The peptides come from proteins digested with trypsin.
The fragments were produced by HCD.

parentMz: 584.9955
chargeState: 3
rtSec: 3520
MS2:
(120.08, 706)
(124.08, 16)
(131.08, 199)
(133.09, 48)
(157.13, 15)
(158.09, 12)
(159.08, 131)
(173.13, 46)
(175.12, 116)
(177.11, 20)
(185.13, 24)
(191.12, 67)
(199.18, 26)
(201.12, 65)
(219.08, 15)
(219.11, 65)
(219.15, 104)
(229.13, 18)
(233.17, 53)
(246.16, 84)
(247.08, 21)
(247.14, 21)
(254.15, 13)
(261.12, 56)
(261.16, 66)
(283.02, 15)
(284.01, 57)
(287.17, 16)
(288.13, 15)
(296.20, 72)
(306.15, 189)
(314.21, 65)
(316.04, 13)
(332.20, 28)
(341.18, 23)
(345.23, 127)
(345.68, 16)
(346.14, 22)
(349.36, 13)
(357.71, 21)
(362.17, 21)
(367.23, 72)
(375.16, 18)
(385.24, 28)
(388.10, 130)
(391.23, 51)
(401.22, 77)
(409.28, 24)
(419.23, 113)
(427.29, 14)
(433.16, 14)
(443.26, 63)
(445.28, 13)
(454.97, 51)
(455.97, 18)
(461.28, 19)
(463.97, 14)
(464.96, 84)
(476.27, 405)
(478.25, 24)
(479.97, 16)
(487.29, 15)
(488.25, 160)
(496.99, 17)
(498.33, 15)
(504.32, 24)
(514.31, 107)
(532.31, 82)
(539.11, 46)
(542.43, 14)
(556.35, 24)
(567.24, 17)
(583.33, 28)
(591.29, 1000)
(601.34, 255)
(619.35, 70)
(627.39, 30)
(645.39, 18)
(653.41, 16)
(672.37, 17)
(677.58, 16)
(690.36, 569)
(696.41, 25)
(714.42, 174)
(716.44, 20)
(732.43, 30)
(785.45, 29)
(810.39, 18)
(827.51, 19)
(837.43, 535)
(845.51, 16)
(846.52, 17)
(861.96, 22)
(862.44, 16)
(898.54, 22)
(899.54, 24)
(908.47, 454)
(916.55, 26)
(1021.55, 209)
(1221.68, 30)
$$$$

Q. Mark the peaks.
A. [(591.29, "y5"), (120.08, "immonium F"), (690.36, "y6"), (837.43, "y7"), (908.47, "y8"), (476.27, "y4"), (601.34, "b6-H2O"), (1021.55, "y9"), (131.08, "a2"), (306.15, "b3"), (714.42, "b7-H2O"), (159.08, "b2"), (345.23, "y3"), (175.12, "y1"), (419.23, "b4"), (514.31, "b5-H2O"), (219.15, "int FV-CO"), (246.16, "y2"), (532.31, "b5"), (401.22, "b4-H2O"), (296.20, "int LLS-H2O"), (619.35, "b6"), (191.12, "int AF-CO"), (261.16, "int FL"), (219.11, "int AF"), (314.21, "int LLS"), (201.12, "int LS"), (233.17, "int FL-CO"), (391.23, "a4"), (173.13, "int LS-CO"), (732.43, "b7"), (1221.68, "y11"), (332.20, "int AFL"), (385.24, "int SILA"), (916.55, "b9"), (185.13, "int LA"), (899.54, "b9-H2O 13C"), (504.32, "a5"), (346.14, "int VDM"), (898.54, "b9-H2O"), (247.14, "int FV"), (362.17, "int FVD"), (247.08, "int DM"), (827.51, "b8-H2O"), (461.28, "int FLLS"), (229.13, "y2-NH3"), (345.68, "y6 2+"), (845.51, "b8"), (157.13, "int LA-CO"), (288.13, "b3-H2O"), (219.08, "int DM-CO"), (427.29, "int LLSI"), (445.28, "int AFLL"), (158.09, "y1-NH3")]

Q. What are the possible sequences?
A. SAFLLSILAFVDMVAR
Est. probability: 0.99
Lower-ranked matches: none

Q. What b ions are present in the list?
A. b2, b3, b4, b5, b6, b7, b8 and b9.

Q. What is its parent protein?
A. Monocarboxylate transporter 1 (SLC16A1, P53985), residues 298 to 313.

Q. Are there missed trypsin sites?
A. Missed sites: 0.

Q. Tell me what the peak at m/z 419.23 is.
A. The peak at m/z 419.23 is the ion b4, which here means the first 4 residues (SAFL), charge 1+.